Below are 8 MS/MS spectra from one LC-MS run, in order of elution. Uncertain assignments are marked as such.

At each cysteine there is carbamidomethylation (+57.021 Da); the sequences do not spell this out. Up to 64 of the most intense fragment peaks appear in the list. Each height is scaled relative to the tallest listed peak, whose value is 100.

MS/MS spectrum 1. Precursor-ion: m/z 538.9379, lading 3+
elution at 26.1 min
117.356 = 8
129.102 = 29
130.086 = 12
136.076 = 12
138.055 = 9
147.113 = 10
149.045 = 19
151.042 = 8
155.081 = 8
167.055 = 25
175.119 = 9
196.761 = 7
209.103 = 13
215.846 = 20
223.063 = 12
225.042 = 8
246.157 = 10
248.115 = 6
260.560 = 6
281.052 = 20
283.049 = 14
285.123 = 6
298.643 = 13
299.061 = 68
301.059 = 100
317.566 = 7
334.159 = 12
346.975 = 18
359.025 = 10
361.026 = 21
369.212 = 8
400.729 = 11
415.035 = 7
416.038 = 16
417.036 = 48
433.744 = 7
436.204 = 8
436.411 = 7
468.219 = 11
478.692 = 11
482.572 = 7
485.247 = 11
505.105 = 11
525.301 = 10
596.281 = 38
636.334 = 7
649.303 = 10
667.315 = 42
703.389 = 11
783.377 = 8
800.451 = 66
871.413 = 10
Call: HATTGQAM(ox)PADLKEK as its M+1 isotope - 99%
Explained intensity: 32%
Cleavages seen: 7 of 14
Interpreted peaks:
* 129.102 = y1-H2O
* 130.086 = y1-NH3
* 147.113 = y1
* 209.103 = b2
* 298.643 = b6^2+
* 334.159 = b7^2+
* 400.729 = y7^2+
* 468.219 = b5
* 525.301 = int(PADLK)
* 596.281 = b6
* 649.303 = b7-H2O
* 667.315 = b7
* 703.389 = y6
* 800.451 = y7

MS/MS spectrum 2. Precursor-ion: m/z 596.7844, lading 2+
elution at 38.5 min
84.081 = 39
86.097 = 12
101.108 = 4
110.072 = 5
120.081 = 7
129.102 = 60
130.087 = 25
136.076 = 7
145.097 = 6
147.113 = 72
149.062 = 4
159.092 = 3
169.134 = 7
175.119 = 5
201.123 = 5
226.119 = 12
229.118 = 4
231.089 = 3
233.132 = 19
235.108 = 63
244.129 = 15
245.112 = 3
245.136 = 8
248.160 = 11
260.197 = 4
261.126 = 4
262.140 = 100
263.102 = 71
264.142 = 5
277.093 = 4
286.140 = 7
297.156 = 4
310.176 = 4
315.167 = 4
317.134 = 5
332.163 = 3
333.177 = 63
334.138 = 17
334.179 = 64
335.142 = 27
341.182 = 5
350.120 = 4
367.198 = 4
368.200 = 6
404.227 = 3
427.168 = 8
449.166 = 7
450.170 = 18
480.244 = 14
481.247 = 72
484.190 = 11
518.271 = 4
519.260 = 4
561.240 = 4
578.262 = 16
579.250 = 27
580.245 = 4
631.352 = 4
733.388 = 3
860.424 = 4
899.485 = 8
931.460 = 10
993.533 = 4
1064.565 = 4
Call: M(ox)IANDLNGTAR as its M+1 isotope - 35%; else something unlisted - 65%
Interpreted peaks:
* 86.097 = Imm-L/I
* 175.119 = y1
* 233.132 = a2
* 261.126 = b2
* 332.163 = b3
* 404.227 = y4
* 518.271 = y5
* 561.240 = b5
* 631.352 = y6
* 860.424 = y8
* 931.460 = y9

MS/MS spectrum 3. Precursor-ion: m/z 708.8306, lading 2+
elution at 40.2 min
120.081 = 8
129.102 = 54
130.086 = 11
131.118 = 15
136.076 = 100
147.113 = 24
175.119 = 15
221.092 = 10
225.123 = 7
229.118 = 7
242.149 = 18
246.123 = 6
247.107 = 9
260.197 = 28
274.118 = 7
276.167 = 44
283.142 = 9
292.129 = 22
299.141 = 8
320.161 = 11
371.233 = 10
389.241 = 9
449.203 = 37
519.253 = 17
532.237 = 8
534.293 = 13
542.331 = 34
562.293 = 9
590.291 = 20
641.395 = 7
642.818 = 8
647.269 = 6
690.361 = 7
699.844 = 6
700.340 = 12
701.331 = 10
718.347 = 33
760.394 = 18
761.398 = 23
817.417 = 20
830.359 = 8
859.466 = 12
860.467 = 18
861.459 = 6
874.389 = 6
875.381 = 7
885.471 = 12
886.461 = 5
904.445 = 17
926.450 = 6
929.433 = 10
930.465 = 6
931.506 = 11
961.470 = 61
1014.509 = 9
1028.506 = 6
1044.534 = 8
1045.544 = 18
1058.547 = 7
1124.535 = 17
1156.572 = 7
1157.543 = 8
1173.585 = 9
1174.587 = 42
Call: AGYYGSVQAGADTR as its M+1 isotope - 99%
Explained intensity: 37%
Cleavages seen: 9 of 13
Interpreted peaks:
* 136.076 = Imm-Y
* 175.119 = y1
* 274.118 = b3-H2O
* 276.167 = y2
* 292.129 = b3
* 519.253 = y5
* 590.291 = y6
* 700.340 = y7-H2O
* 718.347 = y7
* 817.417 = y8
* 904.445 = y9
* 961.470 = y10
* 1124.535 = y11

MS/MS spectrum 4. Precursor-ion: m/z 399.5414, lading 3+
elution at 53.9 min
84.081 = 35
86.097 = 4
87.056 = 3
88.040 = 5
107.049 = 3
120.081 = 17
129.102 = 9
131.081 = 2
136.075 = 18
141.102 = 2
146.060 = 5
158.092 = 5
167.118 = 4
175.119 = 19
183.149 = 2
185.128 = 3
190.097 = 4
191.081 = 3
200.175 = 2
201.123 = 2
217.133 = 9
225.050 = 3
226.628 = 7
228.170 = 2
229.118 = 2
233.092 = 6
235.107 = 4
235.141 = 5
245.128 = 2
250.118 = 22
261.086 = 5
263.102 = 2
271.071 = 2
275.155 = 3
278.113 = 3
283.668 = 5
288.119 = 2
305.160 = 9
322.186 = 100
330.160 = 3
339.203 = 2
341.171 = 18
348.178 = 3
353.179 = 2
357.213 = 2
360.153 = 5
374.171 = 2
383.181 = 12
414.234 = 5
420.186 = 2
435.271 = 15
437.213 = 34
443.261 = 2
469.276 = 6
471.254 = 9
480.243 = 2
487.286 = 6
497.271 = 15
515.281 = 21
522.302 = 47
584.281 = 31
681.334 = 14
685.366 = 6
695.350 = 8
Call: KVEGTPFDFR as its M+1 isotope - 99%
Explained intensity: 63%
Cleavages seen: 8 of 9
Interpreted peaks:
* 84.081 = Imm-K-NH3
* 88.040 = Imm-D
* 120.081 = Imm-F
* 158.092 = y1-NH3
* 175.119 = y1
* 200.175 = a2
* 201.123 = int(VE-CO)
* 217.133 = int(PF-CO)
* 228.170 = b2
* 229.118 = int(VE)
* 235.107 = int(FD-CO)
* 245.128 = int(PF)
* 263.102 = int(FD)
* 288.119 = int(EGT)
* 305.160 = y2-NH3
* 322.186 = y2
* 339.203 = b3-H2O
* 341.171 = y5^2+
* 357.213 = b3
* 360.153 = int(PFD)
* 383.181 = y6-NH3^2+
* 414.234 = b4
* 420.186 = y3-NH3
* 437.213 = y3
* 487.286 = a5
* 497.271 = b5-H2O
* 515.281 = b5
* 584.281 = y4
* 681.334 = y5

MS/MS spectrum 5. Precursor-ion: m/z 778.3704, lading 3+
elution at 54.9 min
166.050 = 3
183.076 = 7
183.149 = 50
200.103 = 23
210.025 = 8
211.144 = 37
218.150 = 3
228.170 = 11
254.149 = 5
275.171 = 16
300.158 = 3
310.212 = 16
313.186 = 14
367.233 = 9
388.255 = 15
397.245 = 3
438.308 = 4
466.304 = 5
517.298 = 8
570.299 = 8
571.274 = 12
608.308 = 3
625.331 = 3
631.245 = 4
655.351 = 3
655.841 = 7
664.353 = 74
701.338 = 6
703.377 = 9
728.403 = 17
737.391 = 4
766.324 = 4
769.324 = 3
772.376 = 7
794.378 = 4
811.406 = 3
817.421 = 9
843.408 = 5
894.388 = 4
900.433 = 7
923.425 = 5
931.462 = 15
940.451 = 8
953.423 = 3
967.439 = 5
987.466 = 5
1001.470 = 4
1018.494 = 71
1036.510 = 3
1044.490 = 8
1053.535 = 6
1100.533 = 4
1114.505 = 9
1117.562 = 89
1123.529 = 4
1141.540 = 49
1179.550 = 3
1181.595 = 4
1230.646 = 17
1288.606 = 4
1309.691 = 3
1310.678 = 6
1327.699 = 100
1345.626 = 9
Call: AQLLTGCGNAGFPGSGAAMGHQTK as its M+2 isotope - 98%
Explained intensity: 21%
Cleavages seen: 14 of 23
Interpreted peaks:
* 183.076 = b2-NH3
* 200.103 = b2
* 313.186 = b3
* 570.299 = y5
* 571.274 = y12^2+
* 701.338 = y6
* 772.376 = y7
* 794.378 = y17^2+
* 843.408 = y8
* 894.388 = y19-NH3^2+
* 900.433 = y9
* 953.423 = y20^2+
* 987.466 = y10
* 1044.490 = y11
* 1123.529 = y12-H2O
* 1141.540 = y12
* 1288.606 = y13
* 1345.626 = y14

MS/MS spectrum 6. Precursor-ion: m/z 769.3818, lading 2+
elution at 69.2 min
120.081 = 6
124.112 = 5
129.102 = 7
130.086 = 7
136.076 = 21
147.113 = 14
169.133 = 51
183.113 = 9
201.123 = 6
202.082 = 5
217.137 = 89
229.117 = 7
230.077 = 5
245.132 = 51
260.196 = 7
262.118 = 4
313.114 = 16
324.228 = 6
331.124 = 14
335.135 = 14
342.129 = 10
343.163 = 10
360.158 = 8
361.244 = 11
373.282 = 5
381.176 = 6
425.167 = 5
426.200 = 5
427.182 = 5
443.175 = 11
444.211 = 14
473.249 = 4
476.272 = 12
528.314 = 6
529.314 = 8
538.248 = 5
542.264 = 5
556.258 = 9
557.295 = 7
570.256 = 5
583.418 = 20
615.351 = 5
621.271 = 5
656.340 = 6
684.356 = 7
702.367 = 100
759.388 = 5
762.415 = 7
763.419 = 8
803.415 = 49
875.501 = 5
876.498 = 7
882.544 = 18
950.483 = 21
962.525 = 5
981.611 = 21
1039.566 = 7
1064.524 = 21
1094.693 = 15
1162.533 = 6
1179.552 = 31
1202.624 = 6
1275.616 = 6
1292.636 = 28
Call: IMLDNFTPEDTLK as its M+1 isotope - 99%
Explained intensity: 61%
Cleavages seen: 10 of 12
Interpreted peaks:
* 120.081 = Imm-F
* 129.102 = y1-H2O
* 130.086 = y1-NH3
* 147.113 = y1
* 201.123 = int(LD-CO)
* 202.082 = int(DN-CO)
* 217.137 = a2
* 229.117 = int(LD)
* 230.077 = int(DN)
* 245.132 = b2
* 260.196 = y2
* 262.118 = int(NF)
* 342.129 = int(PED)
* 343.163 = int(LDN)
* 360.158 = int(MLD)
* 361.244 = y3
* 443.175 = int(TPED)
* 476.272 = y4
* 556.258 = int(PEDTL)
* 570.256 = b5-NH3
* 684.356 = y6-H2O
* 702.367 = y6
* 803.415 = y7
* 950.483 = y8
* 1064.524 = y9
* 1162.533 = y10-NH3
* 1179.552 = y10
* 1275.616 = y11-NH3
* 1292.636 = y11

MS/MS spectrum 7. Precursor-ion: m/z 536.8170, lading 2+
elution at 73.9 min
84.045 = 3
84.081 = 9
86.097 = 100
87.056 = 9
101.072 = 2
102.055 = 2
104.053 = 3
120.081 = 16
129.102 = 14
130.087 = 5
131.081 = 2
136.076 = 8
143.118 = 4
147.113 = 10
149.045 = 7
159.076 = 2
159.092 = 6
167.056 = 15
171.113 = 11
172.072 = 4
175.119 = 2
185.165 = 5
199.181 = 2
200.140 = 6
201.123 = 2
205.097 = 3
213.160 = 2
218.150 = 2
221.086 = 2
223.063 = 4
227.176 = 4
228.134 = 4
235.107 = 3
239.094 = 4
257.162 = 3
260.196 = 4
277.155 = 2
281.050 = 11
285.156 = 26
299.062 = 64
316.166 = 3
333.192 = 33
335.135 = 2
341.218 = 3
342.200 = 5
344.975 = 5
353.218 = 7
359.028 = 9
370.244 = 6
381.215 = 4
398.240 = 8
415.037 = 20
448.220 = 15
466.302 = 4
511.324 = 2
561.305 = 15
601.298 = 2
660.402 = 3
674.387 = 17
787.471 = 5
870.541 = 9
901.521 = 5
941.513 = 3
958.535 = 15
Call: IGNLLIDWK as its M+1 isotope - 99%
Explained intensity: 61%
Cleavages seen: 8 of 8
Interpreted peaks:
* 84.081 = Imm-K-NH3
* 86.097 = Imm-L/I
* 87.056 = Imm-N
* 129.102 = y1-H2O
* 130.087 = y1-NH3
* 143.118 = a2
* 147.113 = y1
* 159.092 = Imm-W
* 171.113 = b2
* 172.072 = int(GN)
* 199.181 = int(LL-CO)
* 200.140 = int(NL-CO)
* 227.176 = int(LL)
* 228.134 = int(NL)
* 257.162 = a3
* 285.156 = b3
* 316.166 = y2-NH3
* 333.192 = y2
* 341.218 = int(NLL)
* 342.200 = int(LID)
* 370.244 = a4
* 381.215 = b4-NH3
* 398.240 = b4
* 448.220 = y3
* 511.324 = b5
* 561.305 = y4
* 674.387 = y5
* 787.471 = y6
* 901.521 = y7
* 941.513 = y8-NH3
* 958.535 = y8

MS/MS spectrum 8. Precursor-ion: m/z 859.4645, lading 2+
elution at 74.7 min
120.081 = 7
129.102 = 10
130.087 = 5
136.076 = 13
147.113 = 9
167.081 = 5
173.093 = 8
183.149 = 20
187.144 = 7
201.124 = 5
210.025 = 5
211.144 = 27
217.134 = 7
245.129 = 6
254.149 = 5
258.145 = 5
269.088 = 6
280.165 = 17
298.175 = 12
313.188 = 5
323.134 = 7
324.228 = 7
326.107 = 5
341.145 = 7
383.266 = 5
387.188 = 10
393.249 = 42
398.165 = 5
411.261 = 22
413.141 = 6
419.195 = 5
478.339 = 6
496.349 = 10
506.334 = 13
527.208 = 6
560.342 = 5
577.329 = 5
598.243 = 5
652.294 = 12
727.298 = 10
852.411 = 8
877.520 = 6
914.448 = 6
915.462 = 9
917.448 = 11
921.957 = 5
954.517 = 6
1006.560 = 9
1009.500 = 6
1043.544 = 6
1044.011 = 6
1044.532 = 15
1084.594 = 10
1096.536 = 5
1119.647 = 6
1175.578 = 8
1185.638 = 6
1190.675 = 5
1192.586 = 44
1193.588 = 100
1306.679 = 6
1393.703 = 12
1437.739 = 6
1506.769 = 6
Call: LPISIPSGVTVNFDEK as its M+2 isotope - 90%
Explained intensity: 54%
Cleavages seen: 7 of 15
Interpreted peaks:
* 120.081 = Imm-F
* 129.102 = y1-H2O
* 130.087 = y1-NH3
* 147.113 = y1
* 183.149 = a2
* 211.144 = b2
* 258.145 = y2-H2O
* 280.165 = int(PIS-H2O)
* 298.175 = int(PIS)
* 324.228 = b3
* 383.266 = a4
* 393.249 = b4-H2O
* 411.261 = b4
* 506.334 = b5-H2O
* 652.294 = y5
* 852.411 = y7
* 1192.586 = y11
* 1193.588 = y11 13C

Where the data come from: The specimen is from Segatella baroniae B14. Conditions of this sample: strain: B14; material: cells; medium: M2-B. Enzymatic digestion was performed using trypsin. Fragmentation by HCD; spectra measured on Q Exactive HF.